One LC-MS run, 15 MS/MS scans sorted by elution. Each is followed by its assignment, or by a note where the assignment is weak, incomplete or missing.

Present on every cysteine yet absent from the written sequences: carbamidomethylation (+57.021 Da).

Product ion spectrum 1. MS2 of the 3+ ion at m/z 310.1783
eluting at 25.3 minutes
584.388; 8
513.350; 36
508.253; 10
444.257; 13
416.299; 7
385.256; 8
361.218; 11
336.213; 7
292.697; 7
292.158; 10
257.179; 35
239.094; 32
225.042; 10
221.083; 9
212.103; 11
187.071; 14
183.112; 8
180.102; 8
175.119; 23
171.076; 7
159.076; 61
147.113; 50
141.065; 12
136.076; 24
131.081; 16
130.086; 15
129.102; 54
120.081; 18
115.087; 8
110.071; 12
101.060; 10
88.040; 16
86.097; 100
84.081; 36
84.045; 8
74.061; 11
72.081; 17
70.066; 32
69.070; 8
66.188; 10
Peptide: DAASAPLRK (firm, 99%)
Error: -0.8 ppm | Explained intensity: 62% | Source protein: Dual specificity tyrosine-phosphorylation-regulated kinase 1B (Dyrk1b, Q9Z188) | Species: Mus musculus | Neutral mass: 927.513 Da
Labelled peaks: {"86.097": "L/I immonium", "159.076": "a(2)", "129.102": "y(1)-18", "147.113": "y(1)", "84.081": "K-17 immonium", "513.350": "y(4)", "257.179": "y(4)^2", "70.066": "P immonium", "88.040": "a(1)", "130.086": "y(1)-17", "187.071": "b(2)", "74.061": "y(1)^2", "584.388": "y(5)", "336.213": "y(6)^2", "292.697": "y(5)^2", "416.299": "y(3)"}

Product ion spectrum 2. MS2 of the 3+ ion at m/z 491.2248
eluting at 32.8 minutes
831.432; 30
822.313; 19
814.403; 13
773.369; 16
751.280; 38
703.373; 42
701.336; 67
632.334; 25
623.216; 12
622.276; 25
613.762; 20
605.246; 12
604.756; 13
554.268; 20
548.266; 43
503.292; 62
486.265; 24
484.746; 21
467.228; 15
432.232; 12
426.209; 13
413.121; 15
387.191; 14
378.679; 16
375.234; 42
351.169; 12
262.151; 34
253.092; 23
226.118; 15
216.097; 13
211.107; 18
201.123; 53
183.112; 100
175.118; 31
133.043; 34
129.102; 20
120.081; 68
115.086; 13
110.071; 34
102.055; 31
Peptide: EVCDHQAEQLSR (firm, 99%)
Error: +0.3 ppm | Explained intensity: 56% | Source protein: Cytospin-B (Specc1, Q5SXY1) | Species: Mus musculus | Neutral mass: 1470.653 Da
Labelled peaks: {"503.292": "y(4)", "201.123": "a(2)", "375.234": "y(3)", "703.373": "y(6)", "751.280": "b(6)-18", "133.043": "C(cam) immonium", "262.151": "y(2)", "110.071": "H immonium", "102.055": "a(1)", "175.118": "y(1)", "831.432": "y(7)", "632.334": "y(5)", "622.276": "y(10)^2", "486.265": "y(4)-17", "253.092": "int. DH", "484.746": "y(8)^2", "613.762": "y(10)-17^2", "822.313": "b(7)-18", "211.107": "b(2)-18", "413.121": "int. CDH", "814.403": "y(7)-17"}

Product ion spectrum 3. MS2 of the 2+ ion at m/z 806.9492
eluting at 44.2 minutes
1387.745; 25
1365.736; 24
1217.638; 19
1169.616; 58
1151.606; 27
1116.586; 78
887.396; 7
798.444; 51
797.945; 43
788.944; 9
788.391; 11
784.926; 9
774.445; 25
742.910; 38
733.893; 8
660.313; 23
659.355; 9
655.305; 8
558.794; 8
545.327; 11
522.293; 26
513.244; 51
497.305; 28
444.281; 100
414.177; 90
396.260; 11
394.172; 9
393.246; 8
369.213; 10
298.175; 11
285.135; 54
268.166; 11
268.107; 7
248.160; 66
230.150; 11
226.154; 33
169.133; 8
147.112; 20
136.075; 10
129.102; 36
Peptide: KPGLTPSQSATTPVTK (firm, 99%)
Error: +0.4 ppm | Explained intensity: 67% | Source protein: CTTNBP2 N-terminal-like protein (Cttnbp2nl, Q99LJ0) | Species: Mus musculus | Neutral mass: 1611.884 Da
Labelled peaks: {"444.281": "y(4)", "1116.586": "y(11)", "248.160": "y(2)", "1169.616": "b(12)", "798.444": "prec-17^2", "797.945": "prec-18^2", "742.910": "y(15)^2", "129.102": "y(1)-18", "226.154": "b(2)", "497.305": "b(5)", "1151.606": "b(12)-18", "1387.745": "y(14)", "1365.736": "b(14)", "147.112": "y(1)", "1217.638": "y(12)", "298.175": "int. TPV", "396.260": "b(4)", "230.150": "y(2)-18", "545.327": "y(5)", "268.166": "int. PGL", "369.213": "int. PGLT", "733.893": "b(15)^2", "558.794": "y(11)^2"}

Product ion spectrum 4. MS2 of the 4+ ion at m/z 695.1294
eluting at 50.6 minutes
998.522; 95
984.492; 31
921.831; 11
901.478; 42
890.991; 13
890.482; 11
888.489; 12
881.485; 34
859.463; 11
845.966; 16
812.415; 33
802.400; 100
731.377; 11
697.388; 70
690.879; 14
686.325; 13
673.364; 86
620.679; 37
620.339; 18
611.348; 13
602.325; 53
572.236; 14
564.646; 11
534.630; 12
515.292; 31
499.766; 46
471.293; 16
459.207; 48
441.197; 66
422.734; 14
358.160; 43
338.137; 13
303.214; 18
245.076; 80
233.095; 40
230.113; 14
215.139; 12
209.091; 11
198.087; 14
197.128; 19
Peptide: EPTQKPSPHPVKPLTAAPVEASPDRK (good, 90%)
Error: +0.5 ppm | Explained intensity: 53% | Source protein: Rab11 family-interacting protein 5 (Rab11fip5, Q8R361) | Species: Mus musculus | Neutral mass: 2776.488 Da
Labelled peaks: {"802.400": "y(7)", "998.522": "y(9)", "673.364": "y(6)", "602.325": "y(5)", "499.766": "y(9)^2", "901.478": "y(8)", "881.485": "b(17)-18^2", "515.292": "y(4)", "984.492": "b(9)-18", "197.128": "int. PV", "303.214": "y(2)", "845.966": "b(16)-18^2", "690.879": "prec-17^4", "230.113": "int. TQ", "890.991": "b(17)^2+i", "215.139": "int. LT", "888.489": "y(17)^2", "890.482": "b(17)^2", "209.091": "b(2)-18"}

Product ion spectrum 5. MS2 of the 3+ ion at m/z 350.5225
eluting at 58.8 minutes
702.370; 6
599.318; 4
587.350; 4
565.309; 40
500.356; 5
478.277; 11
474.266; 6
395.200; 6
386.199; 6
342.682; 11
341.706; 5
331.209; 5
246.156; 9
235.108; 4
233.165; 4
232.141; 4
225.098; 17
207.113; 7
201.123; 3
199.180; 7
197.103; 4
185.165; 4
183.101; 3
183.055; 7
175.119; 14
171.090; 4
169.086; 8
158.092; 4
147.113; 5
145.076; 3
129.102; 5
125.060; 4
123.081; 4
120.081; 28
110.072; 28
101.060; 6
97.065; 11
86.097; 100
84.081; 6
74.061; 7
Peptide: IFSHSFVGR (firm, 99%)
Error: +0.2 ppm | Explained intensity: 71% | Source protein: Myotubularin-related protein 10 (Mtmr10, Q7TPM9) | Species: Mus musculus | Neutral mass: 1048.546 Da
Labelled peaks: {"86.097": "L/I immonium", "565.309": "y(5)", "110.072": "H immonium", "120.081": "F immonium", "225.098": "int. SH", "175.119": "y(1)", "342.682": "y(6)-18^2", "478.277": "y(4)", "207.113": "int. FS-28", "702.370": "y(6)", "395.200": "y(7)^2", "386.199": "y(7)-18^2", "331.209": "y(3)", "232.141": "y(2)", "233.165": "a(2)", "235.108": "int. FS", "197.103": "int. SH-28", "158.092": "y(1)-17"}

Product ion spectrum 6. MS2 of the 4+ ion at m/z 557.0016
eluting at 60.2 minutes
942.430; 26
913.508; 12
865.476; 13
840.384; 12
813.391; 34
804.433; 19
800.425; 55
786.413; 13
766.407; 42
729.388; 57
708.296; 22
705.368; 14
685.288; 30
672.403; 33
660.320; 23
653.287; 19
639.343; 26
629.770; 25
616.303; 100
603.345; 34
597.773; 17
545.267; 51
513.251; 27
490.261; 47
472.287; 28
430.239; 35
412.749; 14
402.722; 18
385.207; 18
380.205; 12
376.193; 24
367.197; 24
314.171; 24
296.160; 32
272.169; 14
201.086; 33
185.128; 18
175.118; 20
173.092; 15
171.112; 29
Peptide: VGTM(ox)SYALQAEM(ox)NHFHSNR (good, 90%)
Error: -0.8 ppm | Explained intensity: 17% | Source protein: Sorting nexin-9 (Snx9, Q91VH2) | Species: Mus musculus | Neutral mass: 2223.977 Da
Labelled peaks: {"685.288": "y(11)-17^2", "513.251": "y(4)", "629.770": "y(10)^2", "376.193": "y(3)", "660.320": "y(5)", "708.296": "b(7)-18", "175.118": "y(1)", "597.773": "y(10)-64^2"}
Probably mixed in: NKHPVEVVYLSGAQK (3+), giving b(3) 380.205, y(5) 490.261, y(6) 603.345, b(6) 705.368, y(7) 766.407, b(7) 804.433, y(8) 865.476

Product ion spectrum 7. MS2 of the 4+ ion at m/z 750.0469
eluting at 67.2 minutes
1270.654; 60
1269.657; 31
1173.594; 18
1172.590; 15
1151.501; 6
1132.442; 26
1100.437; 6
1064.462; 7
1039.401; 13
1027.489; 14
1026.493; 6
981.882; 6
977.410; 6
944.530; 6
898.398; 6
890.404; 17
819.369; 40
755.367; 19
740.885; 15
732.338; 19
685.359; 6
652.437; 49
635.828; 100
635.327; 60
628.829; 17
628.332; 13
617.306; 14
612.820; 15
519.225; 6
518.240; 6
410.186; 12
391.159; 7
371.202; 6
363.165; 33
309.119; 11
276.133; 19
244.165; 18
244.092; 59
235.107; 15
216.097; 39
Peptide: AGDFQSQWDDDAHEDESSSASDVM(ox)SHK (firm, 99%)
Error: -1.8 ppm | Explained intensity: 41% | Source protein: Rab11 family-interacting protein 1 (Rab11fip1, Q9D620) | Species: Mus musculus | Neutral mass: 2996.158 Da
Labelled peaks: {"244.092": "b(3)", "819.369": "y(7)", "216.097": "a(3)", "363.165": "a(4)", "1132.442": "y(20)^2", "755.367": "y(7)-64", "732.338": "y(6)", "890.404": "y(8)", "617.306": "y(5)", "1039.401": "y(19)^2", "410.186": "y(7)^2", "1064.462": "y(10)", "391.159": "b(4)", "518.240": "y(4)", "981.882": "y(18)^2", "1100.437": "y(20)-64^2", "1151.501": "y(11)", "371.202": "y(3)", "519.225": "b(5)"}

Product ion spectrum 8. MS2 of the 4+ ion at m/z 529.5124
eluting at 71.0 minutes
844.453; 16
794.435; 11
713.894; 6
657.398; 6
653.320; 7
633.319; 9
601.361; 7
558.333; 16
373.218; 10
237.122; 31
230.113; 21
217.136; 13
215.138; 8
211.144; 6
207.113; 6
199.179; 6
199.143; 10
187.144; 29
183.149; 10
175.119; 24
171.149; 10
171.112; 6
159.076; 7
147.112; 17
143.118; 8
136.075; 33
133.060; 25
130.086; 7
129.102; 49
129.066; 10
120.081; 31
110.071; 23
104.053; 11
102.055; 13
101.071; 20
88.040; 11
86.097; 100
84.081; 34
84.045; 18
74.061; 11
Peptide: DCGNDKPPLFDAQVGKPTR (tentative, 60%)
Neutral mass: 2114.020 Da
Labelled peaks: {"86.097": "L/I immonium", "84.081": "K-17 immonium", "120.081": "F immonium", "175.119": "y(1)", "101.071": "Q immonium", "84.045": "Q-17 immonium", "558.333": "y(5)", "74.061": "T immonium", "88.040": "a(1)", "373.218": "y(3)", "657.398": "y(6)"}

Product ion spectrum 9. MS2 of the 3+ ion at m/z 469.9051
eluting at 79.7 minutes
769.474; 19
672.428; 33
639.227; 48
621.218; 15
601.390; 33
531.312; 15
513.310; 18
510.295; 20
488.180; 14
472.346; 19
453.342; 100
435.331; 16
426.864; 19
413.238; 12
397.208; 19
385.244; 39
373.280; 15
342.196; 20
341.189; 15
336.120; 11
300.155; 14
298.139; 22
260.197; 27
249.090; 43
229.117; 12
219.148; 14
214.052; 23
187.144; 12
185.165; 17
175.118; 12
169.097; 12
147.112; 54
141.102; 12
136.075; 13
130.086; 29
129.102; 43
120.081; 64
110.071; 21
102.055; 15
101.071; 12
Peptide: TM(ox)STSDPAEVLIK (firm, 99%)
Error: -2.0 ppm | Explained intensity: 57% | Source protein: Protein LYRIC (Mtdh, Q80WJ7) | Species: Mus musculus | Neutral mass: 1406.693 Da
Labelled peaks: {"147.112": "y(1)", "639.227": "b(6)", "249.090": "b(2)", "129.102": "y(1)-18", "385.244": "y(7)^2", "672.428": "y(6)", "601.390": "y(5)", "130.086": "y(1)-17", "260.197": "y(2)", "298.139": "int. PAE", "769.474": "y(7)", "472.346": "y(4)", "397.208": "int. PAEV", "373.280": "y(3)", "621.218": "b(6)-18", "102.055": "E immonium", "300.155": "int. AEV", "169.097": "int. PA", "229.117": "int. EV", "413.238": "int. AEVL", "187.144": "y(3)^2", "141.102": "int. PA-28", "336.120": "b(3)"}

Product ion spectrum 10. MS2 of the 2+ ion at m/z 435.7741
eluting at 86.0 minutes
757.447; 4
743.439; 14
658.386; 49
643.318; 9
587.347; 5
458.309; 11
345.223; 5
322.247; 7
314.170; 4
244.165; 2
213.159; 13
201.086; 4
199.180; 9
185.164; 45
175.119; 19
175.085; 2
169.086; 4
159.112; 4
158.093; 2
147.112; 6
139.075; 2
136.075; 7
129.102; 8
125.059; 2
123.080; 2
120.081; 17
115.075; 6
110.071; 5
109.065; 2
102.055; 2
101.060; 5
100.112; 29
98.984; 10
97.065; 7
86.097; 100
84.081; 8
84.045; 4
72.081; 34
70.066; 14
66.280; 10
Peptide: LVAELLGR (firm, 99%)
Error: +0.2 ppm | Explained intensity: 61% | Source protein: A-kinase anchoring protein 17A (Akap17a, A0AAA9WW07) | Species: Mus musculus | Neutral mass: 869.534 Da
Labelled peaks: {"86.097": "L/I immonium", "658.386": "y(6)", "185.164": "a(2)", "72.081": "V immonium", "175.119": "y(1)", "213.159": "b(2)", "458.309": "y(4)", "587.347": "y(5)", "345.223": "y(3)", "757.447": "y(7)", "84.045": "E-18 immonium", "314.170": "int. AEL", "201.086": "int. AE", "102.055": "E immonium", "158.093": "y(1)-17"}

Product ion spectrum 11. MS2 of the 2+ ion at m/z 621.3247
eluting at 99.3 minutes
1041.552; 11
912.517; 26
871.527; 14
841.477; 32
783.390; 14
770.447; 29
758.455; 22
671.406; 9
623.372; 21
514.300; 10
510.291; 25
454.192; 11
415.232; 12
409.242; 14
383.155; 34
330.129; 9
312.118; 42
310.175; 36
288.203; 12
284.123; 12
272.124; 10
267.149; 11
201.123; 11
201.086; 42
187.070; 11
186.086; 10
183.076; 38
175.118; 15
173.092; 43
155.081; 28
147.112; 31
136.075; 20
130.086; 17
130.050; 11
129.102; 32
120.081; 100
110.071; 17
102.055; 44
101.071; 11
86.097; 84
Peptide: EAEAAFLTVYK (firm, 99%)
Error: +0.7 ppm | Explained intensity: 78% | Source protein: Homeobox protein cut-like 1 (Cux1, P53564) | Species: Mus musculus | Neutral mass: 1240.635 Da
Labelled peaks: {"120.081": "F immonium", "86.097": "L/I immonium", "102.055": "a(1)", "173.092": "a(2)", "201.086": "b(2)", "312.118": "b(3)-18", "183.076": "b(2)-18", "310.175": "y(2)", "383.155": "b(4)-18", "841.477": "y(7)", "129.102": "y(1)-18", "147.112": "y(1)", "770.447": "y(6)", "912.517": "y(8)", "510.291": "y(4)", "623.372": "y(5)", "136.075": "Y immonium", "130.086": "y(1)-17", "409.242": "y(3)", "454.192": "b(5)-18", "1041.552": "y(9)", "201.123": "int. TV", "272.124": "int. AEA", "330.129": "b(3)"}

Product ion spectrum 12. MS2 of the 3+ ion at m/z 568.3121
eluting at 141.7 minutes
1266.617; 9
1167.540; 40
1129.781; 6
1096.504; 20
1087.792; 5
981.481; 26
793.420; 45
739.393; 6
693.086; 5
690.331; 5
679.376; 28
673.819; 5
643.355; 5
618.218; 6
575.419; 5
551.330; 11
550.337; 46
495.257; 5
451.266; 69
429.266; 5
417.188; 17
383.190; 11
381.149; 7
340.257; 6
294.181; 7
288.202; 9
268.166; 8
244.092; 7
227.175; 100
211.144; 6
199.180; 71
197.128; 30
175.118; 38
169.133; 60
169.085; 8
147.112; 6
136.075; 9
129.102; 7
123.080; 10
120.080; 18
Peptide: LLIPVADGMNEVYLR (firm, 99%)
Error: +1.2 ppm | Explained intensity: 82% | Source protein: Fermitin family homolog 1 (Fermt1, P59113) | Species: Mus musculus | Neutral mass: 1701.914 Da
Labelled peaks: {"227.175": "b(2)", "199.180": "a(2)", "451.266": "y(3)", "169.133": "int. PV-28", "550.337": "y(4)", "793.420": "y(6)", "1167.540": "y(10)", "175.118": "y(1)", "197.128": "int. PV", "679.376": "y(5)", "981.481": "y(8)", "1096.504": "y(9)", "383.190": "int. PVAD", "1266.617": "y(11)", "136.075": "Y immonium", "288.202": "y(2)", "268.166": "int. PVA", "244.092": "int. NE", "211.144": "int. IP", "340.257": "b(3)", "673.819": "y(12)-17^2"}

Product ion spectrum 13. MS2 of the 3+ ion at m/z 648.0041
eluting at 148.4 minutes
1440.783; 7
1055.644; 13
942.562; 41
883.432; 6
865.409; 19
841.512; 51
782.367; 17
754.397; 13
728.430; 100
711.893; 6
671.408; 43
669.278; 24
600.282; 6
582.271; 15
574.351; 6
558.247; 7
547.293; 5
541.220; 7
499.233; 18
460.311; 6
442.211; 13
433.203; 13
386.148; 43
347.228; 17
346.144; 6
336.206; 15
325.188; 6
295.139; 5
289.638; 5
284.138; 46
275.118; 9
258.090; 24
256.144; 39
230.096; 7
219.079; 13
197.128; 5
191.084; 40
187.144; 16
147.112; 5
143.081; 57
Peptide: SMPWPCQLTIGPNLSIK (firm, 99%)
Error: +2.7 ppm | Explained intensity: 76% | Source protein: X-ray repair cross-complementing protein 5 (Xrcc5, P27641) | Species: Mus musculus | Neutral mass: 1940.990 Da
Labelled peaks: {"728.430": "y(7)", "841.512": "y(8)", "284.138": "int. PW", "386.148": "int. PCQ", "671.408": "y(6)", "942.562": "y(9)", "191.084": "a(2)", "256.144": "int. PW-28", "258.090": "int. PC", "669.278": "int. PWPCQ", "499.233": "int. PCQL", "782.367": "int. PWPCQL", "347.228": "y(3)", "336.206": "y(6)^2", "219.079": "b(2)", "1055.644": "y(10)", "541.220": "int. PWPC", "1440.783": "y(13)", "230.096": "int. PC-28", "460.311": "y(4)", "574.351": "y(5)", "325.188": "int. PNL", "711.893": "y(13)-18^2", "600.282": "int. PCQLT", "147.112": "y(1)"}

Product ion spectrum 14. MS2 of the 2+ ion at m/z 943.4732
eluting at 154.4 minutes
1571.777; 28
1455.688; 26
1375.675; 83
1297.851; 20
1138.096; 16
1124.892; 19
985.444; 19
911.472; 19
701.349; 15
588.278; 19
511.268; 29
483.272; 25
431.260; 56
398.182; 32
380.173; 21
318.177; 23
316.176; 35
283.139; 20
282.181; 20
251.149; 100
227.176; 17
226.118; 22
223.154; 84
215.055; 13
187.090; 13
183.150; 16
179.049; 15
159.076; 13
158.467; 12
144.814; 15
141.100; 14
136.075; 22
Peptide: HLM(ox)LPDFDLLEDIGNK (good, 90%)
Error: +1.4 ppm | Explained intensity: 62% | Source protein: X-ray repair cross-complementing protein 5 (Xrcc5, P27641) | Species: Mus musculus | Neutral mass: 1884.932 Da
Labelled peaks: {"251.149": "b(2)", "223.154": "a(2)", "1375.675": "y(12)", "431.260": "y(4)", "398.182": "b(3)", "511.268": "b(4)", "1455.688": "b(12)", "483.272": "a(4)", "318.177": "y(3)", "380.173": "b(3)-18", "985.444": "b(8)", "911.472": "prec-64^2", "227.176": "int. LL", "701.349": "int. PDFDLL"}

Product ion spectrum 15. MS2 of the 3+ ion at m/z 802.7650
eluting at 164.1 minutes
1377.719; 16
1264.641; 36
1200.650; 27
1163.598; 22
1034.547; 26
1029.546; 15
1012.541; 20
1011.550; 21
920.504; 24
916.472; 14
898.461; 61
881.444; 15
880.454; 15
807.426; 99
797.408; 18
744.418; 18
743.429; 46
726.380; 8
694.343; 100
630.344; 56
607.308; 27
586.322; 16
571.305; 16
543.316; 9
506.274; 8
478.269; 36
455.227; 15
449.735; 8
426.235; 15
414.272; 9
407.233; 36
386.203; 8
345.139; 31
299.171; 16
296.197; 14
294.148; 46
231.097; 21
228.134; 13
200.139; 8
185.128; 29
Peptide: IANSSLGTATIITENLISEALM(ox)K (firm, 99%)
Error: +0.3 ppm | Explained intensity: 89% | Source protein: Rab11 family-interacting protein 1 (Rab11fip1, Q9D620) | Species: Mus musculus | Neutral mass: 2405.273 Da
Labelled peaks: {"694.343": "y(6)", "807.426": "y(7)", "898.461": "b(10)-18", "630.344": "y(6)-64", "294.148": "y(2)", "743.429": "y(7)-64", "407.233": "y(3)", "478.269": "y(4)", "1264.641": "y(11)", "345.139": "int. TEN", "185.128": "b(2)", "1200.650": "y(11)-64", "607.308": "y(5)", "1034.547": "y(9)", "920.504": "y(8)", "1163.598": "y(10)", "1011.550": "b(11)-18", "231.097": "int. TE", "1012.541": "b(11)-17", "797.408": "b(9)-18", "586.322": "b(6)", "299.171": "b(3)", "1377.719": "y(12)", "1029.546": "b(11)", "455.227": "b(5)-18", "916.472": "b(10)", "228.134": "int. NL", "414.272": "y(4)-64", "543.316": "y(5)-64", "386.203": "b(4)", "726.380": "b(8)-18", "200.139": "int. NL-28"}

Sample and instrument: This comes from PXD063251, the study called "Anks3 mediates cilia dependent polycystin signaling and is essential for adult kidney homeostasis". Biological source: Mus musculus. Recorded for this sample: strain: Pkd1 flox/flox; Pax8rtTA; TetOCre; material: primary kidney cell culture; extract: anti-Anks3 immunoprecipitate, 75 kDa gel band. The peptides result from digestion with trypsin. Instrument used: Q Exactive Plus.